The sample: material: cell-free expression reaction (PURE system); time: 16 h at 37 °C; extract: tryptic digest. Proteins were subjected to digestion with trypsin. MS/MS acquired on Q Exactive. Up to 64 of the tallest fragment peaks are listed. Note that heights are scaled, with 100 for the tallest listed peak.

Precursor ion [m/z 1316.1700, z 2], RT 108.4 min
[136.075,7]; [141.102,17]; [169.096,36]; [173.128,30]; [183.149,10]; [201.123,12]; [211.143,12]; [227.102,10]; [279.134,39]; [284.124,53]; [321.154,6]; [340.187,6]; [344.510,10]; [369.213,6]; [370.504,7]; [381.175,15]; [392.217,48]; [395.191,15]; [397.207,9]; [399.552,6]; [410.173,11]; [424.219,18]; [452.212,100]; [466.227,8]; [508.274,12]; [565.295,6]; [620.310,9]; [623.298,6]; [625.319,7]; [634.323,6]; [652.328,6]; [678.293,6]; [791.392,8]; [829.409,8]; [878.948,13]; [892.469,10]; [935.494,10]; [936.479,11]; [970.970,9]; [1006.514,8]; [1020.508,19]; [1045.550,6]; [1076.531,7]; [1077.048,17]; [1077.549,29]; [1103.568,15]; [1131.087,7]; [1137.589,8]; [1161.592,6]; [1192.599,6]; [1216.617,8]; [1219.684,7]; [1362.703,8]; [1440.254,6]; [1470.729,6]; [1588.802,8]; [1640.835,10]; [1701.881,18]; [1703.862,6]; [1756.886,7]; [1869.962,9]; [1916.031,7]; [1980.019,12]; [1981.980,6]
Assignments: y2 (279.134) | y3 (392.217) | y12 (1470.729) | y14 (1640.835) | y17 (1980.019) | b2 (201.123) | b4 (369.213) | b7 (652.328) | b5-H2O (466.227) | b7-H2O (634.323) | a2 (173.128) | int PAD (284.124) | int PEL (340.187) | int PADP (381.175) | int PAPE (395.191) | int IPAD (397.207) | int M[Oxidation]YV (410.173) | int PADPA (452.212) | int PAPEL (508.274) | int PAPELG (565.295) | int PIM[Oxidation]YV (620.310) | int PELGLD (625.319) | Y immonium (136.075)
Peptide matches:
* SIPADPAPELGLDTSRPIM[Oxidation]YVLPY (0.80)
* SIPADPAPELGLDTSRP[Oxidation]IMYVLPY (0.05)
These differ only in where the modification sits.
Protein: Glycerol-3-phosphate acyltransferase (plsB, P58130); Precursor neutral mass: 2630.325 Da